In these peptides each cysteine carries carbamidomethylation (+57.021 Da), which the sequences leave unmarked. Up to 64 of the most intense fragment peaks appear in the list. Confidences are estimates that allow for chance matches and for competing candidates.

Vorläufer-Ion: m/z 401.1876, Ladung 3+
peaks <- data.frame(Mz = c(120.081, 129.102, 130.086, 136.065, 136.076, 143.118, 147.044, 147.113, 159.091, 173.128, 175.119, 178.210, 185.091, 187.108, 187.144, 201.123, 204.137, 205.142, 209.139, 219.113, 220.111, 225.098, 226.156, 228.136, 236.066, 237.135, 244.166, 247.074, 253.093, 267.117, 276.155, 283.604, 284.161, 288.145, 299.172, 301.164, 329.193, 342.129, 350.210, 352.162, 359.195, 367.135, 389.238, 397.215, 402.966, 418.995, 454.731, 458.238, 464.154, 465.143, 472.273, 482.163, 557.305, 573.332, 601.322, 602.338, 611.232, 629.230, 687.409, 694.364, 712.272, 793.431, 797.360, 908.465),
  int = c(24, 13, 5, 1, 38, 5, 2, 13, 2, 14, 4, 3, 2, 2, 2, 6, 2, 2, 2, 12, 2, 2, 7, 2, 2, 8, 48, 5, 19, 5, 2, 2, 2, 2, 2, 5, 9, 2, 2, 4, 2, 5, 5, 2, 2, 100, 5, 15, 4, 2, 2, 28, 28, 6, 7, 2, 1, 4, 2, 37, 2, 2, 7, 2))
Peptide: DHNDFTIDPK
Probability: 99%
Not ruled out: -
Theoretical neutral mass: 1200.5411 Da
Precursor mass error: -0.1 ppm
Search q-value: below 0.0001
Protein's organism: Trichoplusia ni
Identified fragments: 147.113 y1 | 244.166 y2 | 359.195 y3 | 472.273 y4 | 573.332 y5 | 253.093 b2 | 367.135 b3 | 482.163 b4 | 629.230 b5 | 129.102 y1-H2O | 130.086 y1-NH3 | 226.156 y2-H2O | 464.154 b4-H2O | 465.143 b4-NH3 | 712.272 b6-H2O | 225.098 a2 | 120.081 imm(F)

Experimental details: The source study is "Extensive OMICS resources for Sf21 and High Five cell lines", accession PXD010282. Species listed for the study: Spodoptera frugiperda and Trichoplusia ni. The sample: strain: High Five; material: cells; extract: tryptic peptides, high pH reversed-phase prefractionated; method: MaxQuant Andromeda peak list, HCD FTMS. The proteins were cleaved with trypsin. Multiply charged fragments may be listed at their singly charged m/z, since the data were charge-deconvoluted.